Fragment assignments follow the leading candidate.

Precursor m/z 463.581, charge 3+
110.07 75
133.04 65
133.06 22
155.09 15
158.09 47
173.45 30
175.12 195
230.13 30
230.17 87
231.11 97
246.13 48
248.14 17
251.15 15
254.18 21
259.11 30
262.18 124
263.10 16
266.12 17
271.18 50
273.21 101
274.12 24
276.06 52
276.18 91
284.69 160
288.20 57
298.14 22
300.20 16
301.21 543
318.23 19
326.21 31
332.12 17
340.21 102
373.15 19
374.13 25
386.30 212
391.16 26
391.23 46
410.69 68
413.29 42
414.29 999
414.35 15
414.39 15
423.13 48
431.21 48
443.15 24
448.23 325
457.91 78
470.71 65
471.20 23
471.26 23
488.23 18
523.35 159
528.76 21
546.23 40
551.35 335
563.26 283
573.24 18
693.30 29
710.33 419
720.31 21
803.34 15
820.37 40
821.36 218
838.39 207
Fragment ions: y1 = 175.12, y2 = 288.20, y3 = 448.23, y4 = 563.26, y5 = 710.33, y6 = 838.39, y7^2+ = 488.23, b1 = 301.21, b2 = 414.29, b3 = 551.35, b3^2+ = 276.18, b4^2+ = 340.21, b6^2+ = 471.26, y1-NH3 = 158.09, y2-NH3 = 271.18, y3-NH3 = 431.21, y4-NH3 = 546.23, y5-NH3 = 693.30, y6-H2O = 820.37, y6-NH3 = 821.36, y6-H2O^2+ = 410.69, a1 = 273.21, a2 = 386.30, a3 = 523.35, parent-NH3^3+ = 457.91, internal-C[+57.0215]L-CO = 246.13, internal-LH = 251.15, internal-FD = 263.10, internal-HQ = 266.12, internal-C[+57.0215]L = 274.12, internal-DC[+57.0215] = 276.06, internal-QFD = 391.16, internal-FDC[+57.0215] = 423.13, Imm-H = 110.07, Imm-C(cam) = 133.04, tag ion = 230.17
Assignment: [+229.1629]-ALHQFDC[+57.0215]LR (near certain, 99%)
Chemical formula: C58[13C]4H98N17[15N]O16S; Matched intensity: 84%; Observed mass: 1387.721 Da

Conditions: The sample analysed here came from Arabidopsis thaliana. Recorded for this sample: material: seedling. The protein sample was treated with trypsin for digestion. Mass spectrometer: Q Exactive. Fragmentation method: HCD.